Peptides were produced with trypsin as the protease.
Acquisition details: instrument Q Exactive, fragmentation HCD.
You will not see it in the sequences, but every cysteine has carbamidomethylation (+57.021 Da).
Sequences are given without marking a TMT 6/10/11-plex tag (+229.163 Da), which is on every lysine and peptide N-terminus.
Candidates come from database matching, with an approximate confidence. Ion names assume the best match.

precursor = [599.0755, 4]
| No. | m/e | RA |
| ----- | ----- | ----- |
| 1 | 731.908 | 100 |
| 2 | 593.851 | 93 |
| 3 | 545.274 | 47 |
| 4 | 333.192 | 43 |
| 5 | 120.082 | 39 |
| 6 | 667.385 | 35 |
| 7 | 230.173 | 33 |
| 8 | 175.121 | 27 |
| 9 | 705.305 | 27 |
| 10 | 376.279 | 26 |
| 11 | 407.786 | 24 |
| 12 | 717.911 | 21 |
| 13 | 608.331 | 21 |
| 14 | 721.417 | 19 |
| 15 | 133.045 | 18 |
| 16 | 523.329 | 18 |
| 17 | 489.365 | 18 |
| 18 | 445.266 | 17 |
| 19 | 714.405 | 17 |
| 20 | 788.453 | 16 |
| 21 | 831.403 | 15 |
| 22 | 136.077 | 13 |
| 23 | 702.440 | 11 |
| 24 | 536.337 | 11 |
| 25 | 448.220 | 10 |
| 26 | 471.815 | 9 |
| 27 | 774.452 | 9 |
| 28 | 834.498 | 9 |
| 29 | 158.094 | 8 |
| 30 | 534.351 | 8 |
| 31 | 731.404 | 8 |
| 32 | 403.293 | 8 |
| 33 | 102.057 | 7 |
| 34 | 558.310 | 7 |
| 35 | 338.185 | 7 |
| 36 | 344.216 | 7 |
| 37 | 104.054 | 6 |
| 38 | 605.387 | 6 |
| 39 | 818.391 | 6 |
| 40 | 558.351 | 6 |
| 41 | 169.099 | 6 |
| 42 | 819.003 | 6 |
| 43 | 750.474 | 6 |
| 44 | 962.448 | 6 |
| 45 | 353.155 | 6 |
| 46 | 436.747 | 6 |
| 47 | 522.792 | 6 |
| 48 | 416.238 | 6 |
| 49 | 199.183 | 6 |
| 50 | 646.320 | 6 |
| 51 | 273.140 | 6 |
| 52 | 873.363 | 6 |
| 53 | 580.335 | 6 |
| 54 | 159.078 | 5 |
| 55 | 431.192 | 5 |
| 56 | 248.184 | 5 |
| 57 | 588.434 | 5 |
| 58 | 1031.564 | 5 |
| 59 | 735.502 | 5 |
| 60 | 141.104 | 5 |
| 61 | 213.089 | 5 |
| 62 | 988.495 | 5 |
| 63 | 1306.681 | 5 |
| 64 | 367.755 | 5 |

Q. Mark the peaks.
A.
- 731.908: b8²⁺
- 593.851: b6²⁺
- 545.274: y5
- 333.192: y3
- 120.082: immonium F
- 667.385: b7²⁺
- 230.173: cleaved tag
- 175.121: y1
- 705.305: y6
- 407.786: b3²⁺
- 133.045: immonium C(cam)
- 788.453: b9²⁺
- 536.337: b5²⁺
- 448.220: y4
- 471.815: b4²⁺
- 158.094: y1-NH3
- 102.057: immonium E
- 344.216: b1
- 818.391: y7
- 353.155: y6²⁺
- 273.140: y5²⁺
- 159.078: int GT
- 431.192: y4-NH3
- 213.089: int PD

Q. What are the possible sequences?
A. NLKQEDFELLCPDGTR, confident

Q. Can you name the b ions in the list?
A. b1, b3, b4, b5, b6, b7, b8 and b9.

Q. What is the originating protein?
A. Serotransferrin (Tf, Q921I1, Mus musculus), residues 573 to 588; the same sequence is also encoded elsewhere (other genes: 1).